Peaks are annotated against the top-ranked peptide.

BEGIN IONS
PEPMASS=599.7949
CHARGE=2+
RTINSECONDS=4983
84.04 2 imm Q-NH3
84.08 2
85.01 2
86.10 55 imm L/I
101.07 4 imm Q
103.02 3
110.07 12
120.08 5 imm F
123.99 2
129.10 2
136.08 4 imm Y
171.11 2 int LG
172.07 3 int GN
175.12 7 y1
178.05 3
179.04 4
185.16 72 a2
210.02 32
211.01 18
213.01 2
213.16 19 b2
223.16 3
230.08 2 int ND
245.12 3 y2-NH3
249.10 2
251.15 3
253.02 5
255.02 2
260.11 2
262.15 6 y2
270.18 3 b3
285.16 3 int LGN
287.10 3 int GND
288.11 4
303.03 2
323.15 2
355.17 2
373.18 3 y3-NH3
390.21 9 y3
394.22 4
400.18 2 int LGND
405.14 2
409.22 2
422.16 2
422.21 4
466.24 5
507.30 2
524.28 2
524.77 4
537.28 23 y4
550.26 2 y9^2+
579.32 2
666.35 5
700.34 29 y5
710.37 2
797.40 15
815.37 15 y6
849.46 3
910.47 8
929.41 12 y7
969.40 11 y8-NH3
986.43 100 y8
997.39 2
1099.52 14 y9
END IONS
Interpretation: VLGNDYFQSR 99%
PTMs: none; Theoretical neutral mass: 1197.5778 Da; Precursor mass error: -2.2 ppm; Bond coverage: 9 of 9; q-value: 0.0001

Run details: Species listed for the study: Leishmania tarentolae and Trypanosoma cruzi cruzi. Protease for the digest: trypsin. Instrument of acquisition: Q Exactive.